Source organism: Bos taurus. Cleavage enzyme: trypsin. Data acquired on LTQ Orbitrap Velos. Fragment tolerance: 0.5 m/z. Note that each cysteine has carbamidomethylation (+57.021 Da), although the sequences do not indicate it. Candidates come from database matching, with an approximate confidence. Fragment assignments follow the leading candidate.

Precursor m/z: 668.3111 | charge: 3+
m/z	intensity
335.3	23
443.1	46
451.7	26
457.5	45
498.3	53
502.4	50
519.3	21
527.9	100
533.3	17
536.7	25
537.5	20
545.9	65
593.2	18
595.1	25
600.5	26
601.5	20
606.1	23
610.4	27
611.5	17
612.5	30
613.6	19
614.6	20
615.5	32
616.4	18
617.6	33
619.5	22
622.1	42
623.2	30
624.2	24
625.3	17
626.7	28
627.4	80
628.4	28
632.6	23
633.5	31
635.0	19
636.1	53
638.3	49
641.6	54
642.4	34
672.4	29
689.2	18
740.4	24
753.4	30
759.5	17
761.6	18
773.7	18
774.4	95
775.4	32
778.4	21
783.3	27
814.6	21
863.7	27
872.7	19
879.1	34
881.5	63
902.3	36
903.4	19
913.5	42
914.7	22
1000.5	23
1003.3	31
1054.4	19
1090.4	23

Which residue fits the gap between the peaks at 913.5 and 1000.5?
Gap of 87.0 observed, consistent with residue mass 87.0 for serine (S).

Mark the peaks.
y2 +CR = 335.3; y3 +Y = 498.3; y4 +E = 627.4; y5 +M[Oxidation] = 774.4; y7(2+) +TQ = 502.4; y8 +S = 1090.4; y8(2+) = 545.9; y14(2+) = 881.5; b5 = 612.5; b7 +SD = 814.6; b8 +V = 913.5; b8(2+) = 457.5; b9 +S = 1000.5; b11(2+) +TQ = 615.5; b12(2+) +M[Oxidation] = 689.2; b13(2+) +E = 753.4; y4 13C = 628.4; y5 13C = 775.4; b8 13C = 914.7

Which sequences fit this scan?
- IQKLESDVSTQM[Oxidation]EYCR (99%)

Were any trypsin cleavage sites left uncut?
1 skipped, after K3.

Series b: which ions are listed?
b5, b7, b8, b9, b11, b12 and b13.

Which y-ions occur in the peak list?
y2, y3, y4, y5, y7, y8 and y14.

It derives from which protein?
Fibrinogen beta chain (FGB, P02676), residues 186 to 201.